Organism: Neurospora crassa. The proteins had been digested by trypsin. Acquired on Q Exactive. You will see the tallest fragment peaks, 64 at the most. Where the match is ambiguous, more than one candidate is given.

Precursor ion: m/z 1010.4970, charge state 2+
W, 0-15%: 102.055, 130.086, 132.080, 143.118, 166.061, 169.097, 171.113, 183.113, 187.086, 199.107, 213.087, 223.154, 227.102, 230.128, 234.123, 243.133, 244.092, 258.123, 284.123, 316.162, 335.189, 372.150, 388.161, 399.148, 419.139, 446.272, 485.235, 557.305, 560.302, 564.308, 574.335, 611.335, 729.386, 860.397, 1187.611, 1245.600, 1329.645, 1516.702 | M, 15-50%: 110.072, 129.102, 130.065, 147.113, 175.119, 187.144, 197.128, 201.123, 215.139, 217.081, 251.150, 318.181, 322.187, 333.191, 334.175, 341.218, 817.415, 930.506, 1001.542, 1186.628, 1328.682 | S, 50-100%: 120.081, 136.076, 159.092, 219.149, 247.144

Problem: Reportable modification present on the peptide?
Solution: No modifications to list.

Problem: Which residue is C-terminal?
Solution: K, lysine.

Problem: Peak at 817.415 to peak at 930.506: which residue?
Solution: The spacing comes out at 113.091. That corresponds to leucine or isoleucine (L/I), residue mass 113.084.

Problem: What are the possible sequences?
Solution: VFAWSNEGQALNEQLWK
Estimated confidence: 99%

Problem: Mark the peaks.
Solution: 102.055 -> imm E | 120.081 -> imm F | 129.102 -> y1-H2O | 130.086 -> y1-NH3 | 147.113 -> y1 | 159.092 -> imm W | 219.149 -> a2 | 230.128 -> internal AW-CO | 244.092 -> internal NE | 247.144 -> b2 | 258.123 -> internal AW | 316.162 -> y2-NH3 | 318.181 -> b3 | 333.191 -> y2 | 372.150 -> internal NEQ | 388.161 -> internal WSN | 446.272 -> y3 | 485.235 -> internal LNEQ | 557.305 -> y4-NH3 | 574.335 -> y4 | 817.415 -> y6 | 930.506 -> y7 | 1001.542 -> y8 | 1186.628 -> y10

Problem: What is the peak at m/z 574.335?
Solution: The peak at m/z 574.335 belongs to y4, i.e. the last 4 residues (QLWK), charge 1+.

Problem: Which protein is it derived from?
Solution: Topisomerase II associated protein (NCU06540, Q7S9I6), residues 566 to 582.